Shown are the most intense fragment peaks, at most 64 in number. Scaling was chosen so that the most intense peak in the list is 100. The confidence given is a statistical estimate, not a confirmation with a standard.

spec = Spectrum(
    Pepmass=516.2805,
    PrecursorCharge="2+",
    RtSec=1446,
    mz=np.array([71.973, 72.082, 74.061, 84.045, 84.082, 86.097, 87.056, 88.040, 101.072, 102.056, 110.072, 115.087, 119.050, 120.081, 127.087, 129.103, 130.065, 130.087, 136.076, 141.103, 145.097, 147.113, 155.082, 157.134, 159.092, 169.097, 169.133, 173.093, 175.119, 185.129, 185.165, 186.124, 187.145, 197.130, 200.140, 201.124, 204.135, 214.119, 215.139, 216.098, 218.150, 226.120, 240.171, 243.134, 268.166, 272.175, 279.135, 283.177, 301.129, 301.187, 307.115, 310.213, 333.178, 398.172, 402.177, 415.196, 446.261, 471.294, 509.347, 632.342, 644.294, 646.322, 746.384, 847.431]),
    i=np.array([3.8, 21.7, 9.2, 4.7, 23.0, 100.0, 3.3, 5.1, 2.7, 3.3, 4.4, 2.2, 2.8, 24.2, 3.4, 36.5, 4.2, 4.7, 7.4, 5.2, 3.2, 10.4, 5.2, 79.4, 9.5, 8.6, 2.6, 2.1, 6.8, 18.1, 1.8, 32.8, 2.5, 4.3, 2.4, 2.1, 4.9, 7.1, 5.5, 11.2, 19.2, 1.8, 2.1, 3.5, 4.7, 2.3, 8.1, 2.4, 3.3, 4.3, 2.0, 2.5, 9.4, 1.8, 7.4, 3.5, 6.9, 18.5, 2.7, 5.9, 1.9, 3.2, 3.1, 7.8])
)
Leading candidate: AITNWLDAK 99%
Modifications: none
Chemical formula: C47H74N12O14
Precursor mass error: +1.6 ppm
Cleavages seen: 7 of 8
Measured neutral mass: 1030.546 Da
Residues the ladder does not order: A1-I2
Ion assignments:
immonium T: 74.061
immonium K-NH3: 84.082
immonium L/I: 86.097
immonium N: 87.056
immonium D: 88.040
y1-H2O: 129.103
y1-NH3: 130.087
y1: 147.113
a2: 157.134
immonium W: 159.092
b2: 185.129
int(IT-CO): 187.145
int(IT-H2O): 197.130
y2-H2O: 200.140
y2-NH3: 201.124
int(IT): 215.139
int(TN): 216.098
y2: 218.150
b3-H2O: 268.166
int(NW): 301.129
y3: 333.178
int(TNW): 402.177
int(WLD): 415.196
y4: 446.261
y5: 632.342
y6: 746.384
y7: 847.431

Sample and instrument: The analysed material came from Nitrospira moscoviensis. Sample details: strain: M-1; genome: NZ_CP011801.1; material: cells; medium: NOB mineral salts medium with nitrite; setting: membrane bioreactor, steady state; extract: membrane protein fraction (DDM solubilised). The digestion used trypsin. Recorded on Q Exactive.